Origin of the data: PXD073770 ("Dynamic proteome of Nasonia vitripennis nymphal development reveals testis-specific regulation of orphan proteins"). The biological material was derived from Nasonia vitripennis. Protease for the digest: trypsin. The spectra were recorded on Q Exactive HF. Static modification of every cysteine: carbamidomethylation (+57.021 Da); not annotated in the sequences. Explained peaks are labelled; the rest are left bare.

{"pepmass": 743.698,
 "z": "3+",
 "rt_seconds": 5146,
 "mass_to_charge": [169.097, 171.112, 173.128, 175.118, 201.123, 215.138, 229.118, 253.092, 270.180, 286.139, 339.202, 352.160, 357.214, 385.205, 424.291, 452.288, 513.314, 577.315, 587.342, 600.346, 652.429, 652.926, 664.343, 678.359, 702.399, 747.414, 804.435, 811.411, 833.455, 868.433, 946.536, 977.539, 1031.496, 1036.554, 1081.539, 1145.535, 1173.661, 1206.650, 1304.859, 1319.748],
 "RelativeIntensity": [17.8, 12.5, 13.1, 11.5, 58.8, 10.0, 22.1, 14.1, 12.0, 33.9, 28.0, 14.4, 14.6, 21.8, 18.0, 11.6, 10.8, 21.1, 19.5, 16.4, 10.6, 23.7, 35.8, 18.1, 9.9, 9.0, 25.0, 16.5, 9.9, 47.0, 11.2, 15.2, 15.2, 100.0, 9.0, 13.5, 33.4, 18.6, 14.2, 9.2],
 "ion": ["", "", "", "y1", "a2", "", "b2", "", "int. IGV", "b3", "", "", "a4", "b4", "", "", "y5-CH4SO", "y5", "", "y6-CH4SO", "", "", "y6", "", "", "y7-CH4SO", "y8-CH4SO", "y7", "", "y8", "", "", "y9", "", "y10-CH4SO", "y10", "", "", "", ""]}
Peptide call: DIGVISAEDALNYGFSGVM(+15.99)VR, almost certain
Mods: oxidation on M19 | Molecular formula: C97H153N25O33S | Calculated monoisotopic mass: 2228.0783 Da | Bond coverage: 10 of 20 | From protein: Complex I-49kD (100114733, A0A7M6UFJ3) | Residues: 278-298 | Organism: Nasonia vitripennis | Precursor neutral mass: 2228.072 Da